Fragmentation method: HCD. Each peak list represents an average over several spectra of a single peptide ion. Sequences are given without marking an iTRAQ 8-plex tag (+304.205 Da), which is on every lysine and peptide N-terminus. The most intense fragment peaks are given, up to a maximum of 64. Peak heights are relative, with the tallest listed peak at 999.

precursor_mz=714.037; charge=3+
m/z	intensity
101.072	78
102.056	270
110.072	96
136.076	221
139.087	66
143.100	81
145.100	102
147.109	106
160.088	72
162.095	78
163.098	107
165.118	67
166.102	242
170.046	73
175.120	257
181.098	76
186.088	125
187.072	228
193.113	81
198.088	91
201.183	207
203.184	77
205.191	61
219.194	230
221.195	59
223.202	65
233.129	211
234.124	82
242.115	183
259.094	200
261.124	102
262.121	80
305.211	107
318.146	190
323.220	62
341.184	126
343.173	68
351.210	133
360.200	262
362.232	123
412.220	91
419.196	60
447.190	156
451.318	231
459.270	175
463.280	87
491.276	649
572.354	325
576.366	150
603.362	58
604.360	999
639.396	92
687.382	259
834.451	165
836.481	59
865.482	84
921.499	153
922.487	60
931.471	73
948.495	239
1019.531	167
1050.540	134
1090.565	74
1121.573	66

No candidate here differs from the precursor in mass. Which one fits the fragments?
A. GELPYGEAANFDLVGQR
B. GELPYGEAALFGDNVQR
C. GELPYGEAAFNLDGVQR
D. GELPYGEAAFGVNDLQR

A: GELPYGEAANFDLVGQR.

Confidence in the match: 99%
Fragment assignments: [(604.360, "b(3)"), (491.276, "b(2)"), (572.354, "y(5)"), (102.056, "imm E"), (360.200, "y(3)"), (687.382, "y(6)"), (175.120, "y(1)"), (948.495, "y(8)"), (187.072, "int. GE"), (136.076, "imm Y"), (233.129, "int. PY-CO"), (318.146, "int. PYG"), (459.270, "y(4)"), (1019.531, "y(9)"), (834.451, "y(7)"), (447.190, "int. PYGE"), (921.499, "b(6)"), (576.366, "a(3)"), (1050.540, "b(7)"), (186.088, "int. AN"), (362.232, "b(1)"), (305.211, "intact tag"), (261.124, "int. PY"), (463.280, "a(2)"), (234.124, "int. NF-CO"), (262.121, "int. NF"), (101.072, "imm Q"), (1090.565, "y(10)"), (931.471, "y(8)-NH3"), (343.173, "y(3)-NH3"), (1121.573, "b(8)"), (922.487, "b(6) M+1")]